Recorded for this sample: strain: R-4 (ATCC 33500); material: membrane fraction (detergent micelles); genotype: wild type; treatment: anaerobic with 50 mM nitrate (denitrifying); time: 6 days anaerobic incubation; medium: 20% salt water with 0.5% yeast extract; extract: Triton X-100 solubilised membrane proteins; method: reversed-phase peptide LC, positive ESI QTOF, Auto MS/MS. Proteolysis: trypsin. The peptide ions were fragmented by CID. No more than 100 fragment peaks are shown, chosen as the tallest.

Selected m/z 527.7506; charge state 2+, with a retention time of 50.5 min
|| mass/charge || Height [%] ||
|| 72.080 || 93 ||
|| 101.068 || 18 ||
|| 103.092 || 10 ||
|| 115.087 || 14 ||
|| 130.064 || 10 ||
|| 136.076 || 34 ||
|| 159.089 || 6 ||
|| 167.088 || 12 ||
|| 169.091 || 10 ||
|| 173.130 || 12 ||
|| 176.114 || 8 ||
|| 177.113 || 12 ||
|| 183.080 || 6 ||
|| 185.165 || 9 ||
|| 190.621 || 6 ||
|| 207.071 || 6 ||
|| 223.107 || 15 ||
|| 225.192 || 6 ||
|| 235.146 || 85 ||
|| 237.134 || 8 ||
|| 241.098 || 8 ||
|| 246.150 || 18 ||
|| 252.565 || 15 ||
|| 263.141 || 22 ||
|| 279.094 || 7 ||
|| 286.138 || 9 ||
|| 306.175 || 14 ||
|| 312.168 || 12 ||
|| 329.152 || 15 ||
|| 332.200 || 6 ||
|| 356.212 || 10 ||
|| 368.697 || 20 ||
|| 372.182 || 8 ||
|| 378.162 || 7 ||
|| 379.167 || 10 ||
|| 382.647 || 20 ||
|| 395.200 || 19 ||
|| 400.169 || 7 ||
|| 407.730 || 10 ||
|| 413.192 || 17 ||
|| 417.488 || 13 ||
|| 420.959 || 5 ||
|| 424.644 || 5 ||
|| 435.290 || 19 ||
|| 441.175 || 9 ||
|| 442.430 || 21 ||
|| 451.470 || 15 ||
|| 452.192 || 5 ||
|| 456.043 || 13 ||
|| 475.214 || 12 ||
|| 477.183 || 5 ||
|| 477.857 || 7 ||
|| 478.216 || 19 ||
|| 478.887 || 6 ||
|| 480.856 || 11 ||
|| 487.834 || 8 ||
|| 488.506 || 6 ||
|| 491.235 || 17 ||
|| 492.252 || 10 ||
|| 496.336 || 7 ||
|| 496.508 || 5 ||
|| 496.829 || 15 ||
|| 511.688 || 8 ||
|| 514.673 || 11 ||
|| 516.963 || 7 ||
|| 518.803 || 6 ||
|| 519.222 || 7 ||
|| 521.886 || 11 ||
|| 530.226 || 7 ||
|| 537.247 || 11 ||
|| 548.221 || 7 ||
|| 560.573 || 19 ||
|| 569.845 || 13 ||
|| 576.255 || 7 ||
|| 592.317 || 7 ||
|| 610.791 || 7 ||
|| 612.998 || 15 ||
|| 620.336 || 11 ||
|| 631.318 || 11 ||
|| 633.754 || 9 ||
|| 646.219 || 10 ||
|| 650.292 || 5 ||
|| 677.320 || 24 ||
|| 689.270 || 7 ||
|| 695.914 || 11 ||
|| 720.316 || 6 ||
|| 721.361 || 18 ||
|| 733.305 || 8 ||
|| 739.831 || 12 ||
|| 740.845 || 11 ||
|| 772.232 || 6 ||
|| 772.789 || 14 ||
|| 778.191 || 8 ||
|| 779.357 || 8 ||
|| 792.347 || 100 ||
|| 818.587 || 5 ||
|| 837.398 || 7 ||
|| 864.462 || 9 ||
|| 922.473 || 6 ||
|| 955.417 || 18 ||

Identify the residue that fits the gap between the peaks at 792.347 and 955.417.
The interval measures 163.070 and matches tyrosine (Y), residue mass 163.063.

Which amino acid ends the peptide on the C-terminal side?
Arginine, written R.

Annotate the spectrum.
491.235	y4
677.320	y5
792.347	y6
955.417	y7
478.216	y7^2
263.141	b2
378.162	b3
235.146	a2
519.222	precursor-NH3^2
72.080	imm V
136.076	imm Y
159.089	imm W

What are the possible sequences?
VYDWMNAR, high